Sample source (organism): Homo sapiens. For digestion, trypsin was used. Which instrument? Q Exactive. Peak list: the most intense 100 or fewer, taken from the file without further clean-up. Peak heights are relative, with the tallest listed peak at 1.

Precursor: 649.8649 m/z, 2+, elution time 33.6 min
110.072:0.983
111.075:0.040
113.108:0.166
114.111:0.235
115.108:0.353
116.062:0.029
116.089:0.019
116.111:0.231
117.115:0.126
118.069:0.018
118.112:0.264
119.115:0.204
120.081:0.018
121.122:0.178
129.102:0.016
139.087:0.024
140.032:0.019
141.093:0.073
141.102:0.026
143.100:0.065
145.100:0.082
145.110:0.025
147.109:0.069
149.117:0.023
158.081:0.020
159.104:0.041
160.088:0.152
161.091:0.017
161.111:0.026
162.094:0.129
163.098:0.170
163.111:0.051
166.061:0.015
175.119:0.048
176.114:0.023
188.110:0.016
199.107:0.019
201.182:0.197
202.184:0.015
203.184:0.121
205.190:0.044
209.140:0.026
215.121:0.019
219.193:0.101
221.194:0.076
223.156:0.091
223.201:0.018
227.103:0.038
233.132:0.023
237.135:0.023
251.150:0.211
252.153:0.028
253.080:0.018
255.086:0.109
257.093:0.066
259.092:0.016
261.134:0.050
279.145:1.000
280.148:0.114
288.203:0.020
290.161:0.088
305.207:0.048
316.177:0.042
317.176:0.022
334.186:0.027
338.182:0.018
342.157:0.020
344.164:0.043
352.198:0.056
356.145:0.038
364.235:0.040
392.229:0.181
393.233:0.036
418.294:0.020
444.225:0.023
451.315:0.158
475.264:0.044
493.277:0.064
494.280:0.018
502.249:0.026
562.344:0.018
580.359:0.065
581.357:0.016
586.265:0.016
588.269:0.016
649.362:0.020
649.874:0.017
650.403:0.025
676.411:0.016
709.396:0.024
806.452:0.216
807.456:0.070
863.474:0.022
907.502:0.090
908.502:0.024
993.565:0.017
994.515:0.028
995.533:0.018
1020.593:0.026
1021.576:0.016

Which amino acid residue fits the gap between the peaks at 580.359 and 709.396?
Delta = 129.037; match: glutamate (E) (residue mass 129.043).

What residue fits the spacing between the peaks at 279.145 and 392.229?
The interval measures 113.084 and matches leucine or isoleucine (L/I), residue mass 113.084.

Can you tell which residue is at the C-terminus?
It is lysine (K).

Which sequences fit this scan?
[Acetyl]-VHLTPEEK[iTRAQ8plex]
Conf.: 99%

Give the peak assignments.
451.315 y1, 580.359 y2, 709.396 y3, 806.452 y4, 907.502 y5, 1020.593 y6, 279.145 b2, 392.229 b3, 493.277 b4, 562.344 y2-H2O, 261.134 b2-H2O, 475.264 b4-H2O, 251.150 a2, 364.235 a3, 199.107 TP internal, 227.103 PE internal, 259.092 EE internal, 334.186 HLT-H2O internal, 352.198 HLT internal, 356.145 PEE internal, 110.072 imm(H), 113.108 reporter ion, 114.111 reporter ion, 115.108 reporter ion, 116.111 reporter ion, 117.115 reporter ion, 118.112 reporter ion, 119.115 reporter ion, 121.122 reporter ion, 111.075 imm(H) 13C, 252.153 a2 13C, 280.148 b2 13C, 393.233 b3 13C, 494.280 b4 13C, 581.357 y2 13C, 807.456 y4 13C, 908.502 y5 13C